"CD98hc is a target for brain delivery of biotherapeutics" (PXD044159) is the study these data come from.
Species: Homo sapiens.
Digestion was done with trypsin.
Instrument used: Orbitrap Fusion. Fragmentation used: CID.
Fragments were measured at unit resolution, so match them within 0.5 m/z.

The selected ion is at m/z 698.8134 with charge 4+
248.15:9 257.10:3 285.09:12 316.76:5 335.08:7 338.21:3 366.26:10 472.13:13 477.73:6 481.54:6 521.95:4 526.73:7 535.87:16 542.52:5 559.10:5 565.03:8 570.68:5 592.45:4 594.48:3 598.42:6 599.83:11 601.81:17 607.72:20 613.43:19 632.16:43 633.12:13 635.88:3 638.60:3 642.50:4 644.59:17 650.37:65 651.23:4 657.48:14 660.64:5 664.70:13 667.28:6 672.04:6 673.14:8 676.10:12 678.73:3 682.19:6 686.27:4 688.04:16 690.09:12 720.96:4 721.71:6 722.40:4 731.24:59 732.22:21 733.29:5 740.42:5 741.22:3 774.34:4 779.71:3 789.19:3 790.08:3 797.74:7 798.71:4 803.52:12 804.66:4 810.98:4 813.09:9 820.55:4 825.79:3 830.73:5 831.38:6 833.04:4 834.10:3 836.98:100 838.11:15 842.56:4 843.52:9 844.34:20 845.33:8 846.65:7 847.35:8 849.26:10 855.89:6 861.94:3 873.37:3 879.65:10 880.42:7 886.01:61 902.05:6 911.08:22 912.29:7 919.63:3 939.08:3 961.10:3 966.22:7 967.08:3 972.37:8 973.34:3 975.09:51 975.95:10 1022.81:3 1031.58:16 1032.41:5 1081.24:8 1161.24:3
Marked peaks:
335.08 → y(2)
472.13 → y(3)
632.16 → y(4)
731.24 → y(5)
366.26 → y(5)^2+
844.34 → y(6)
972.37 → y(7)
676.10 → y(10)^2+
861.94 → y(13)^2+
686.27 → b(4)
599.83 → b(8)^2+
657.48 → b(9)^2+
803.52 → b(11)^2+
911.08 → b(13)^2+
607.72 → b(13)^3+
975.09 → b(14)^2+
650.37 → b(14)^3+
1031.58 → b(15)^2+
688.04 → b(15)^3+
535.87 → b(7)^2+ or b(11)^3+
633.12 → y(4) iso1
732.22 → y(5) iso1
845.33 → y(6) iso1
973.34 → y(7) iso1
Candidate: [+229.1629]-HFATSC[+57.0215]HQDEYSQQIVC[+57.0215]HC[+57.0215]R
Conf.: 99%
Modifications: a TMT 6/10/11-plex tag on the N-terminus, carbamidomethylation on C6, carbamidomethylation on C17 and carbamidomethylation on C19 | Calculated monoisotopic mass: 2791.2216 Da | Mass error: +1.0 ppm | Cleavages seen: 12 of 19 | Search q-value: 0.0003 | Protein match: Laminin subunit beta-2 (LAMB2, P55268) | Position in protein: 938-957 | Species: Homo sapiens